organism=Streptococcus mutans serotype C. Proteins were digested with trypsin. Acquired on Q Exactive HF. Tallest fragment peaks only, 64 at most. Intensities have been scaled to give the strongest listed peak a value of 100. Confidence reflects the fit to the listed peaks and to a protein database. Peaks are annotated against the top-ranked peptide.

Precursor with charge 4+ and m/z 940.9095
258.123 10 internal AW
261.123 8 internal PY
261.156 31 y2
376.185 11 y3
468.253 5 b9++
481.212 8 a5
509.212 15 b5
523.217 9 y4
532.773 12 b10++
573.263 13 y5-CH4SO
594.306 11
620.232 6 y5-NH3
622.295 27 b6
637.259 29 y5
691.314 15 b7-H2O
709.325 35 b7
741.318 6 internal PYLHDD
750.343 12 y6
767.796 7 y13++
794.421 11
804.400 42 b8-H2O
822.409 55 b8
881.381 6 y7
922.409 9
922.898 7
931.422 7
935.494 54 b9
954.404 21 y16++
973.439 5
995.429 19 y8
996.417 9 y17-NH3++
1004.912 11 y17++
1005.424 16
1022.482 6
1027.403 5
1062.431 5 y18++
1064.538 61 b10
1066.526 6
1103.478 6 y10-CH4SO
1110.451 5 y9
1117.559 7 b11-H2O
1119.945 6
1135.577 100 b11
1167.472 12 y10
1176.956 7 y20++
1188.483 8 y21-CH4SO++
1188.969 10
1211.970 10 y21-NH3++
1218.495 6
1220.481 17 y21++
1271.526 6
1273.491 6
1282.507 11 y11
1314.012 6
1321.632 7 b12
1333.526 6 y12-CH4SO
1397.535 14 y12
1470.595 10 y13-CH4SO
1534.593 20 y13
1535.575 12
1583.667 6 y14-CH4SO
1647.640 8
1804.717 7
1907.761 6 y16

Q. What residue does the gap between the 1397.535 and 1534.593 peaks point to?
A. The step is 137.058; histidine (H) has residue mass 137.059 and matches it.

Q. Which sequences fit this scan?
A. AANDHLSILEAWSDNDTPYLHDDGDNMINM[Oxidation]DNK 0.99